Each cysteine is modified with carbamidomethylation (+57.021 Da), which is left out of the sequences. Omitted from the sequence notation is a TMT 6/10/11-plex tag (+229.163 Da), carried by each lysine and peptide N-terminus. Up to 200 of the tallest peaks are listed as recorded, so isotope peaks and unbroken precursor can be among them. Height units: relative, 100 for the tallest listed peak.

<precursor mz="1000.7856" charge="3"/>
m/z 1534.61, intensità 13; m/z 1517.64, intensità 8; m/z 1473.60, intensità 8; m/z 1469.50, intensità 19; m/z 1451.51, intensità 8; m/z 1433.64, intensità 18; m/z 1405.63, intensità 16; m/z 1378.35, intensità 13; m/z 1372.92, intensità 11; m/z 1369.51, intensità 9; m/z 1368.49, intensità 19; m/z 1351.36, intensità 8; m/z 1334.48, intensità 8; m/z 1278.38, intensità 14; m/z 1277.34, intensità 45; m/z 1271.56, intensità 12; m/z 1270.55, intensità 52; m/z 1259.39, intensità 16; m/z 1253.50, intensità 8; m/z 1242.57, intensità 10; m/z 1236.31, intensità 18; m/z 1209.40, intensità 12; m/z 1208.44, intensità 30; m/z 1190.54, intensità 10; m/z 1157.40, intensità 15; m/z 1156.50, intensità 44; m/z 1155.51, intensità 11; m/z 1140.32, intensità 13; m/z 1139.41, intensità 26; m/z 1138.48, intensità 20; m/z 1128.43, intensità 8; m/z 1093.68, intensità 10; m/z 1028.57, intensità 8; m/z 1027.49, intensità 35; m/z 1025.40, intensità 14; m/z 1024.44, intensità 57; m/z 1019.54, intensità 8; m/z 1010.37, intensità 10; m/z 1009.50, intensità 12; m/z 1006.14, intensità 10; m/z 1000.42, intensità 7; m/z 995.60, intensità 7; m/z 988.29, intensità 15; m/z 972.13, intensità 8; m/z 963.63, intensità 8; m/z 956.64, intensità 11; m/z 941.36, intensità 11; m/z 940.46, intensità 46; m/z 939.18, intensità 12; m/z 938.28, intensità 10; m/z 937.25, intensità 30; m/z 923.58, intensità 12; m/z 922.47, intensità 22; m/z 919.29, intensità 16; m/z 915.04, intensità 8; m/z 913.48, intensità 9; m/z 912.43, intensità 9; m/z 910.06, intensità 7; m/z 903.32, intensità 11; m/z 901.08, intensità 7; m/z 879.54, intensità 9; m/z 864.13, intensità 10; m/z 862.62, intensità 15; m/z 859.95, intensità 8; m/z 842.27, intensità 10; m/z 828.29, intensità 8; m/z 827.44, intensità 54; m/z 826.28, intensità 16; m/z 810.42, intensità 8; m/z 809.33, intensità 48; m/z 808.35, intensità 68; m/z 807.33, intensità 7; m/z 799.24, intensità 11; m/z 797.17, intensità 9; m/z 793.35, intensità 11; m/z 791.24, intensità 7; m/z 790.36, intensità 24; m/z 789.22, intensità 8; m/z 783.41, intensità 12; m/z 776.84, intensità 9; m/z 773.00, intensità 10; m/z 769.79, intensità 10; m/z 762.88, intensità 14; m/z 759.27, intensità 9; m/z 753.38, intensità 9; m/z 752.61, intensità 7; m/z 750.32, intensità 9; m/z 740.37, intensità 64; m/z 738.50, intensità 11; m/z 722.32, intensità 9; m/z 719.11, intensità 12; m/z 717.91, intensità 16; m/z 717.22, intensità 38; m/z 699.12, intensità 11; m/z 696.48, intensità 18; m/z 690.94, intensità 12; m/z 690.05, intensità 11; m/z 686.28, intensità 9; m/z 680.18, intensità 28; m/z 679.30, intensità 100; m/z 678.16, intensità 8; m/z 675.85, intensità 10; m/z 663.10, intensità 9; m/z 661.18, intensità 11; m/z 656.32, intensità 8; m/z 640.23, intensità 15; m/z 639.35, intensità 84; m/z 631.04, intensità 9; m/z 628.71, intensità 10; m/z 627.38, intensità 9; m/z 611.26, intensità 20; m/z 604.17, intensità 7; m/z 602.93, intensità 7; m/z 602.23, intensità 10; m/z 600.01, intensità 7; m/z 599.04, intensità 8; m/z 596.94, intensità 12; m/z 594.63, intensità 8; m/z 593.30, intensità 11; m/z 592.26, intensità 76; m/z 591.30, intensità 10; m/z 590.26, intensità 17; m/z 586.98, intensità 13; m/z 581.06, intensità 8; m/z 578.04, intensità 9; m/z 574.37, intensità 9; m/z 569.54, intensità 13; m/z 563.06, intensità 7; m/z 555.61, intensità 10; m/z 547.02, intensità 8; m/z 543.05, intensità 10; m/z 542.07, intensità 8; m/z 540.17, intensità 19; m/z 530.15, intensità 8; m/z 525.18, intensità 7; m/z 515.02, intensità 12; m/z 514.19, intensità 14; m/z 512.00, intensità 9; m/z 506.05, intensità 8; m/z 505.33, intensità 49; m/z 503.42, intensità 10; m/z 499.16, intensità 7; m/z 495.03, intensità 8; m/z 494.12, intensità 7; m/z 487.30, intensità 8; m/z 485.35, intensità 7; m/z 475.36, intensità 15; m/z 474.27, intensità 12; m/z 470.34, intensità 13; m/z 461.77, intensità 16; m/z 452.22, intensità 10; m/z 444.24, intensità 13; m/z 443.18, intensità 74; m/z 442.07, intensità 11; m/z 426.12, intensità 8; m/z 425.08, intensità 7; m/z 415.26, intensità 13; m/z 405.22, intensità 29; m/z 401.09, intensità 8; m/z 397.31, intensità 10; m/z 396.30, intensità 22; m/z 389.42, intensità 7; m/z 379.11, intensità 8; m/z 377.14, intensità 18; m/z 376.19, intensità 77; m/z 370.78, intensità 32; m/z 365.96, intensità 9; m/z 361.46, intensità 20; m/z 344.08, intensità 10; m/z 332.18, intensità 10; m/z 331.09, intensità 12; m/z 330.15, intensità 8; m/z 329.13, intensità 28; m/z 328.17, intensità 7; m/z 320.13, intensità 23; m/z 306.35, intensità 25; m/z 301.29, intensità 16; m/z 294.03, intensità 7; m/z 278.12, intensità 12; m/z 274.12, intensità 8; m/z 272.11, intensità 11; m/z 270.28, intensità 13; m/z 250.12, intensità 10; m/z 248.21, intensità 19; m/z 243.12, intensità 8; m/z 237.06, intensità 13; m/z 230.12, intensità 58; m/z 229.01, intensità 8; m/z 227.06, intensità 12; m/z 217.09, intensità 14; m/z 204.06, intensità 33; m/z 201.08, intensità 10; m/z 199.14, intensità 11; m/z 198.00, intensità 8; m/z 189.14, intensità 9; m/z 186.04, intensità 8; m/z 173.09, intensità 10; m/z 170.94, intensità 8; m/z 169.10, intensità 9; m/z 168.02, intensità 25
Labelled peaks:
376.19 y1
505.33 y2
592.26 y3
679.30 y4
808.35 y5
1024.44 y7
1139.41 y8
329.13 b1
443.18 b2
540.17 b3
639.35 b4
740.37 b5
370.78 b5²⁺
827.44 b6
940.46 b7
1027.49 b8
1156.50 b9
1270.55 b10
1433.64 b11
717.22 b11²⁺
1534.61 b12
487.30 y2-H2O
790.36 y5-H2O
1208.44 y9-H3PO4
1368.49 y10-H3PO4
1469.50 y11-H3PO4
426.12 b2-NH3
722.32 b5-H2O
1009.50 b8-H2O
1517.64 b12-NH3
922.47 b7-H2O or b14-H2O²⁺
377.14 y1 iso1
444.24 b2 iso1
593.30 y3 iso1
640.23 b4 iso1
680.18 y4 iso1
791.24 y5-H2O iso1
828.29 b6 iso1
941.36 b7 iso1
1010.37 b8-H2O iso1
1025.40 y7 iso1
1028.57 b8 iso1
1140.32 y8 iso1
1157.40 b9 iso1
1209.40 y9-H3PO4 iso1
1271.56 b10 iso1
1369.51 y10-H3PO4 iso1
Candidates:
1. VNPVTSLSENYTCS(+79.97)DSEESSEK (highly likely, 90%)
2. VNPVTSLSENYT(+79.97)CSDSEESSEK (less likely, 5%)
The fragments leave the site open.
PTMs: phosphorylation on S14; Chemical formula: C115[13C]8H197N28[15N]2O52PS; Error: -0.4 ppm; Share of listed intensity explained: 44%; Bond coverage: 19 of 21; Precursor neutral mass: 2999.335 Da; Order not fixed by the main ion series: C13-S14, S16-E17

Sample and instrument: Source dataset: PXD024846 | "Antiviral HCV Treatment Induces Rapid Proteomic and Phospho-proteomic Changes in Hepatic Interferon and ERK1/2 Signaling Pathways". Organism: Homo sapiens. Conditions of this sample: material: liver biopsy; clinical group: chronic hepatitis C virus infection; treatment: before and after direct-acting antiviral therapy mixed in TMT plex. Data acquired on Orbitrap Fusion. Fragment tolerance: 0.5 m/z.